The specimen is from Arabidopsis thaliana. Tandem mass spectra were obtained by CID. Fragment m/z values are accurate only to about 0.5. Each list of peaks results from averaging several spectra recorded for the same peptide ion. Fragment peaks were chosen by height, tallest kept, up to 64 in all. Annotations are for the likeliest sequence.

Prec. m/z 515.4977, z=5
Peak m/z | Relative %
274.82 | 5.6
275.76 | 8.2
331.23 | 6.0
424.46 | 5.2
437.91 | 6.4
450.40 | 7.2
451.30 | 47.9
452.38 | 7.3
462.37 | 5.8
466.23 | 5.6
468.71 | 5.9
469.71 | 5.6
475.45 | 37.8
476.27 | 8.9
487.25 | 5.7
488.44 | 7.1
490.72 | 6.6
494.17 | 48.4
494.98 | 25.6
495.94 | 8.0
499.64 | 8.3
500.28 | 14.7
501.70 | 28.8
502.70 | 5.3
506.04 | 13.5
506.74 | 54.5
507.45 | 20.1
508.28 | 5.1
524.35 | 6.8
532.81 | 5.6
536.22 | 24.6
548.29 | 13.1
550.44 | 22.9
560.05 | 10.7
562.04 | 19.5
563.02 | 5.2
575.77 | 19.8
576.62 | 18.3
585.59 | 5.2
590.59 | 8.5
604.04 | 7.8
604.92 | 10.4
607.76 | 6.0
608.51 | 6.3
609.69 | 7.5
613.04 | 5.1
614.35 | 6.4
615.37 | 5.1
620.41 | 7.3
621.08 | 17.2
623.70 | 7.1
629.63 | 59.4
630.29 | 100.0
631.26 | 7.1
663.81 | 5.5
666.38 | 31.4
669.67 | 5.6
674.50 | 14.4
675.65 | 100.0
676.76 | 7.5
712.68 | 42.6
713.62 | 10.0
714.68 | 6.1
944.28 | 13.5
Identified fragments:
m/z 451.30: y1 +K(itraq8)
m/z 550.44: y2 +V
m/z 275.76: y2++
m/z 712.68: y9++
m/z 475.45: y9+++
m/z 604.92: y13+++
m/z 494.17: b7++
m/z 575.77: b8++ +Y
m/z 944.28: b14++
m/z 629.63: b14+++
m/z 675.65: b15+++ +H
m/z 452.38: y1 M+1
Rank 1: (itraq8)-RAETPAGYPC(cam)IRPIHVK(itraq8) (prob. 99%)
Modified residues: an iTRAQ 8-plex tag on the N-terminus, carbamidomethylation on C10 and an iTRAQ 8-plex tag on K17
Protein: Germin-like protein subfamily 3 member 1 (GLP1, P94040)
Location: 29-45